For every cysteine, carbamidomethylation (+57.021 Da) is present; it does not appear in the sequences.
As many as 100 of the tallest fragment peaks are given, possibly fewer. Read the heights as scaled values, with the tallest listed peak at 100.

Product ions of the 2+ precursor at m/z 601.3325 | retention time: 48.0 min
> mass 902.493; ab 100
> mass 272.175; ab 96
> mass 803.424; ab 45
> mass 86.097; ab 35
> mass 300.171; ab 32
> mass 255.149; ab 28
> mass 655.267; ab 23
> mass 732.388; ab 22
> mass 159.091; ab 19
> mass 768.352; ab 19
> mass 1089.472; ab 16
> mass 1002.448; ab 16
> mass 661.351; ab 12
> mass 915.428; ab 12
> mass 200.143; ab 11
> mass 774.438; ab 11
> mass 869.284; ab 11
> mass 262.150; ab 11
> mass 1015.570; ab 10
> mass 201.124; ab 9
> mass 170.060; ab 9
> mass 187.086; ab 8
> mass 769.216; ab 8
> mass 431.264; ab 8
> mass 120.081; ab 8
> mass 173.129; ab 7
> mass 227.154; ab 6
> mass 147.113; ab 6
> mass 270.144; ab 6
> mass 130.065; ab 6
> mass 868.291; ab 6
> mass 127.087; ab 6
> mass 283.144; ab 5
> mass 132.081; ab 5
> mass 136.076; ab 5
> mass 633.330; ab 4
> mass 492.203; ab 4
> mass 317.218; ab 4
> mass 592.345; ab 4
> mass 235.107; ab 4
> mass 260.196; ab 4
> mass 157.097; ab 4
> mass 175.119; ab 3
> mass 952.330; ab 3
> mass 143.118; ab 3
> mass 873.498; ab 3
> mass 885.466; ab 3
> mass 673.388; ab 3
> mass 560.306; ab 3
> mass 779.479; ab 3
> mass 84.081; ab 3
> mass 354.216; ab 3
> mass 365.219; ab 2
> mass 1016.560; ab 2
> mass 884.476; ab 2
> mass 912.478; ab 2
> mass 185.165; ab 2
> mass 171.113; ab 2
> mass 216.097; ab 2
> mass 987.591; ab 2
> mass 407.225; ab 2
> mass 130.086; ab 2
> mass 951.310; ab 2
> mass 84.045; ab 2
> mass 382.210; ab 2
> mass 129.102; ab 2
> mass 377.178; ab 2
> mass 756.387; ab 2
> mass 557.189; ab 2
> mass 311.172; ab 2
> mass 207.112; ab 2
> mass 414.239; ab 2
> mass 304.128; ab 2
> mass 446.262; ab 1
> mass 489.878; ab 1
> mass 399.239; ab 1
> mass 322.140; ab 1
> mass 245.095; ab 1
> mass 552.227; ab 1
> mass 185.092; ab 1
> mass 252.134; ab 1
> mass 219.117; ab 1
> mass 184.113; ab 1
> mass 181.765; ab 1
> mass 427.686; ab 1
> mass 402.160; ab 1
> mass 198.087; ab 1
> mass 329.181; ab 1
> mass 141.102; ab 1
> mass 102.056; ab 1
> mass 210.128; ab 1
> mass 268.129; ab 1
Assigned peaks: 147.113: y1 +K; 260.196: y2 +I; 317.218: y3 +G; 431.264: y4 +N; 560.306: y5 +E; 661.351: y6 +T; 732.388: y7 +A; 803.424: y8 +A; 902.493: y9 +V; 1015.570: y10 +I; 300.171: b2 +WI; 399.239: b3 +V; 129.102: y1-H2O; 130.086: y1-NH3; 414.239: y4-NH3; 884.476: y9-H2O; 885.466: y9-NH3; 272.175: a2; 143.118: int(VA-CO); 171.113: int(VA); 402.160: int(TENG); 84.045: imm(E-H2O); 84.081: imm(K-NH3); 86.097: imm(L/I); 102.056: imm(E); 159.091: imm(W)
Shortlist: {"WIVAATENGIK": "99%"}
PTMs: none
Theoretical neutral mass: 1200.6503 Da
Explained intensity: 55%
Bond coverage: 10 of 10
Observed mass: 1200.650 Da

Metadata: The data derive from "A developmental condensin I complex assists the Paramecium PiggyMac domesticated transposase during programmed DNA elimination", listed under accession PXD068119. The origin of the sample is Paramecium tetraurelia. Proteins were subjected to digestion with trypsin. Acquisition was done on timsTOF Pro 2.